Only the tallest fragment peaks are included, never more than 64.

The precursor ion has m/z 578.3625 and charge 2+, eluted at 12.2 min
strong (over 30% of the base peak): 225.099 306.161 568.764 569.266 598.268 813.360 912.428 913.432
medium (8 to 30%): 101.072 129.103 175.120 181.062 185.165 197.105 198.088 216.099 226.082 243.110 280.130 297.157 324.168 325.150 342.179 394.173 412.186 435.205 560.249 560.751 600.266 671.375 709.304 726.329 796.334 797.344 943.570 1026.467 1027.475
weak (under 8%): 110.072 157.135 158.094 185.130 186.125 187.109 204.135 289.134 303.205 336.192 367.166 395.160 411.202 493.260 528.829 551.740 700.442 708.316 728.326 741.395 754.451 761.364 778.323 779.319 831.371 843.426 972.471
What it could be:
* VLDKANIVVGK, probability 90%
Chemical formula: C52H94N14O15
Mass error: +7.0 ppm
Matched intensity: 7%
Bonds covered: 6 of 10
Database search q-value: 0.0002
Source protein: Type II secretion system protein E (DEACI_1506, A0A8S0VX44)
Location: 411-421
Taxon: Acididesulfobacillus acetoxydans
Neutral mass: 1154.710 Da
Marked peaks: 129.103 y1-18 | 185.165 a2 | 186.125 y2-18 | 187.109 y2-17 | 204.135 y2 | 303.205 y3 | 528.829 y10^2 | 700.442 y7 | 754.451 b7 | 943.570 y9
Further peaks fit a co-eluting peptide: QNVSQYEMR/2 at m/z 577.77, with 175.120 y1 | 243.110 b2 | 306.161 y2 | 342.179 b3 | 435.205 y3 | 598.268 y4 | 726.329 y5 | 813.360 y6 | 912.428 y7

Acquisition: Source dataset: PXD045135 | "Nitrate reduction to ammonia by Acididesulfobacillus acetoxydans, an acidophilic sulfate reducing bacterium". Species of origin: Acididesulfobacillus acetoxydans. Recorded for this sample: strain: DSM 29876; material: cells; medium: anoxic basal medium with glycerol and yeast extract; time: mid-exponential phase; treatment: nitrate as electron acceptor (20 mM nitrate). The proteins were cleaved with trypsin. These are HCD spectra acquired on Orbitrap Exploris 480.